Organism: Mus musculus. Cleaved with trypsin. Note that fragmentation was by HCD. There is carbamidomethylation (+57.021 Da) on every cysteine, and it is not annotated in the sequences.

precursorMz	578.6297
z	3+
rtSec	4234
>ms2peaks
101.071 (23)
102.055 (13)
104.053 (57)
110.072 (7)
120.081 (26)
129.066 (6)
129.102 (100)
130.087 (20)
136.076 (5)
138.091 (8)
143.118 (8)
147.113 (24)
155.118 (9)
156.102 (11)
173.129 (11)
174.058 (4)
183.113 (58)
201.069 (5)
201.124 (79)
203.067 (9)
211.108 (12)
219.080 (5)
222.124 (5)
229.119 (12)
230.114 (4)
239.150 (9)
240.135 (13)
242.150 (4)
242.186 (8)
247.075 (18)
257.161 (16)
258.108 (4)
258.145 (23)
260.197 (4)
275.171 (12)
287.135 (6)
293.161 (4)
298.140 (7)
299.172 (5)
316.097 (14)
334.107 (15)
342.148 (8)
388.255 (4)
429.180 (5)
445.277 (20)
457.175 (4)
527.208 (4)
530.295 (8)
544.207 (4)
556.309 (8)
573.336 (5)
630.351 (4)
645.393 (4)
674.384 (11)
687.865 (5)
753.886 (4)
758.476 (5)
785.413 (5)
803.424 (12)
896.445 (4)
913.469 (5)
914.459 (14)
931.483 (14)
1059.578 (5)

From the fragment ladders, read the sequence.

Since the precursor at m/z 578.6297 has charge 3+, its neutral mass is 1732.867 Da.

y ladder (C-terminus first), start = water + proton (19.018):
y1 147.113: +128.095 = K
y2 275.171: +128.058 = Q
y3 388.255: +113.084 = L/I
y4 445.277: +57.022 = G
y5 573.336: +128.059 = Q
y6 674.384: +101.048 = T
y7 803.424: +129.040 = E
y8 931.483: +128.059 = Q
y9 1059.578: +128.095 = K
From the final y ion to the full peptide (MH+): 674.30 = an unread stretch

So far the sequence reads <gap 674.30>KQETQGLQK, with masses in place of the unread parts. L = Leu or Ile.

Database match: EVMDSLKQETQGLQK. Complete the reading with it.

674.30: EVMDSL, 674.295 by calculation
The whole peptide comes to 1732.867 Da, against 1732.867 measured.

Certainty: 99%
Fragment annotation: 129.102: y1-H2O | 201.124: a2 | 104.053: imm M | 147.113: y1 | 258.145: y2-NH3 | 101.071: imm Q | 445.277: y4 | 130.087: y1-NH3 | 247.075: MD internal | 257.161: y2-H2O | 334.107: MDS internal | 931.483: y8 | 914.459: y8-NH3 | 316.097: MDS-H2O internal | 102.055: a1 | 275.171: y2 | 211.108: b2-H2O | 803.424: y7 | 229.119: b2 | 674.384: y6 | 203.067: DS internal | 556.309: y5-NH3 | 342.148: b3-H2O | 242.186: LK internal | 138.091: y2^2 | 530.295: y9^2 | 287.135: TQG internal | 687.865: y12^2 | 299.172: QGL internal | 219.080: MD-CO internal | 785.413: y7-H2O | 1059.578: y9 | 913.469: y8-H2O | 573.336: y5 | 544.207: b5-H2O | 230.114: TQ internal | 630.351: y11^2 | 242.150: LQ internal | 388.255: y3 | 258.108: QE internal | 457.175: b4-H2O